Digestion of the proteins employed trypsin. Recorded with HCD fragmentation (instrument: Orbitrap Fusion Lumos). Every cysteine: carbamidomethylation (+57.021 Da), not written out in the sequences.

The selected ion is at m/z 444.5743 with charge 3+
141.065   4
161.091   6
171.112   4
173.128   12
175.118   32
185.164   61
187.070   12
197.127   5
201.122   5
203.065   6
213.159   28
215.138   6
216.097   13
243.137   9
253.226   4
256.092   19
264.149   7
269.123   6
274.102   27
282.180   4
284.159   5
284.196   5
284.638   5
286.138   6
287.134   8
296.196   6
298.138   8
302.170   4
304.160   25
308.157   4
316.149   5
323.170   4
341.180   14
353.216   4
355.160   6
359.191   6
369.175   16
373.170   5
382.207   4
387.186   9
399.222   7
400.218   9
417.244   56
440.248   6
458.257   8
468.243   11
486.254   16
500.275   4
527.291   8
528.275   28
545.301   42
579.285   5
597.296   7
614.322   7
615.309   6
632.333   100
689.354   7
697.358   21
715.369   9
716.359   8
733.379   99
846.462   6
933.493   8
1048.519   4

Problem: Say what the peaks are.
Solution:
ion	m/z
y1 +R	175.118
y2 +E	304.160
y3 +L	417.244
y4 +Q	545.301
y5 +S	632.333
y6 +T	733.379
y7 +I	846.462
y8 +S	933.493
y9 +D	1048.519
b2 +LV	213.159
b3 +A	284.196
b4 +D	399.222
b5 +S	486.254
y2-NH3	287.134
y3-NH3	400.218
y4-H2O	527.291
y4-NH3	528.275
y4-H2O²⁺	264.149
y5-H2O	614.322
y5-NH3	615.309
y5-NH3²⁺	308.157
y6-H2O	715.369
y6-NH3	716.359
b5-H2O	468.243
a2	185.164
a5	458.257
int VA	171.112
int SI-CO	173.128
int AD	187.070
int IT-H2O	197.127
int SI	201.122
int DS	203.065
int IT	215.138
int SQ	216.097
int ADS-H2O	256.092
int ADS	274.102
int SIT-H2O	284.159
int VAD	286.138
int DSI-H2O	298.138
int SIT	302.170
int DSI	316.149
int VADS	373.170
int ADSI	387.186

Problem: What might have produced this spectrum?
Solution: LVADSITSQLER
Match confidence: confident

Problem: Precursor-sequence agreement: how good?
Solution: That is an error of -6.1 ppm, since the calculated m/z is 444.5770.

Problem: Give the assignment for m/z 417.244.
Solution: m/z 417.244 is assigned as y3, that is, the last 3 residues (LER), charge 1+.

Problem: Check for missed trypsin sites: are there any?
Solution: Missed sites: 0.